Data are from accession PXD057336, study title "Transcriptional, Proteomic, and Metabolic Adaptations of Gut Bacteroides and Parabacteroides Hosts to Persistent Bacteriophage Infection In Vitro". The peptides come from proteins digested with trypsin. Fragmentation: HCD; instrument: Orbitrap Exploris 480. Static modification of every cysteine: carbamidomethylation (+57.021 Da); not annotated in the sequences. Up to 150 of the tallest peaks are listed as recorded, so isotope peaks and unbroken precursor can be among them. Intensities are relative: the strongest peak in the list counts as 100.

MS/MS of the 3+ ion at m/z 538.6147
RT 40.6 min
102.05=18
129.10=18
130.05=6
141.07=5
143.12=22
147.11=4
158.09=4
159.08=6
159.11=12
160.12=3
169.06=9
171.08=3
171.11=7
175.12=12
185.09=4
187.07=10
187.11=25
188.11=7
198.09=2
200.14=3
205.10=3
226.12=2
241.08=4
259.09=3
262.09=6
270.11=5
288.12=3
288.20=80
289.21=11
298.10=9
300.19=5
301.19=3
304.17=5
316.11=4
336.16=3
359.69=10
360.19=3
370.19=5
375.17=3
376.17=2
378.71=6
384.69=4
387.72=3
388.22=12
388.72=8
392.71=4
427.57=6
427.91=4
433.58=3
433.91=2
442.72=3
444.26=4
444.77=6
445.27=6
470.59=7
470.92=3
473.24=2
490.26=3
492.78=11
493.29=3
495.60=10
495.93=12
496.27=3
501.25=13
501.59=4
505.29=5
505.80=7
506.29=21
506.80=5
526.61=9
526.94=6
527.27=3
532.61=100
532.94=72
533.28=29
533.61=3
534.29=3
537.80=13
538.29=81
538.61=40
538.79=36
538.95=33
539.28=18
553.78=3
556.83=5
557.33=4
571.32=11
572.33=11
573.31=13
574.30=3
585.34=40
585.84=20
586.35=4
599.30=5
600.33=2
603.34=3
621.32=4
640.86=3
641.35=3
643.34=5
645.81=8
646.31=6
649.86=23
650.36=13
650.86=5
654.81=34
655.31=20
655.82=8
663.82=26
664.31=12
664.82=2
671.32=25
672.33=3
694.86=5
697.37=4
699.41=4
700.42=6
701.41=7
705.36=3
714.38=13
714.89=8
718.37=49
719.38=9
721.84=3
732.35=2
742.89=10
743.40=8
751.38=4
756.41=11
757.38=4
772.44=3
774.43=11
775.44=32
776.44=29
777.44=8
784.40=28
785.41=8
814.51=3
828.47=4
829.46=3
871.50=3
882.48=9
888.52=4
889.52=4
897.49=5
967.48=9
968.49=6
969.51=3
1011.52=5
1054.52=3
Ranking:
  EGEEGKRPQLSDLR (secure, 99%)
Elemental formula: C66H112N22O25 | Mass error: +3.3 ppm | Explained intensity: 48% | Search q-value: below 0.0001 | Measured neutral mass: 1612.822 Da | Order not fixed by the main ion series: P8-Q9, S11-D12
Identified fragments: 532.61 (precursor-H2O+++) | 288.20 (y2) | 532.94 (precursor-H2O+++ iso1) | 538.61 (precursor+++) | 585.34 (y10++) | 654.81 (b12-H2O++) | 538.95 (precursor+++ iso1) | 533.28 (precursor-H2O+++ iso2) | 663.82 (b12++) | 649.86 (y11++) | 585.84 (y10++ iso1) | 655.31 (b12-H2O++ iso1) | 539.28 (precursor+++ iso2) | 102.05 (a1) | 650.36 (y11++ iso1) | 714.38 (y12++) | 495.93 (y13+++ iso1) | 175.12 (y1) | 664.31 (b12++ iso1) | 289.21 (y2 iso1) | 492.78 (y8++) | 742.89 (y13++) | 495.60 (y13+++) | 187.07 (b2) | 169.06 (b2-H2O) | 298.10 (b3-H2O) | 743.40 (y13++ iso1) | 655.82 (b12-H2O++ iso2) | 159.08 (a2) | 556.83 (y9++) | 650.86 (y11++ iso2) | 828.47 (y7) | 241.08 (internal EE-H2O) | 586.35 (y10++ iso2) | 557.33 (y9++ iso1) | 316.11 (b3) | 384.69 (b7-H2O++) | 158.09 (y1-NH3) | 288.12 (a3) | 433.58 (y11+++) | 641.35 (y11-NH3++) | 493.29 (y8++ iso1) | 533.61 (precursor-H2O+++ iso3) | 553.78 (b10-H2O++) | 603.34 (y5) | 259.09 (internal EE) | 490.26 (y4) | 640.86 (y11-H2O++) | 496.27 (y13+++ iso2) | 664.82 (b12++ iso2) | 473.24 (y4-NH3) | 226.12 (internal PQ)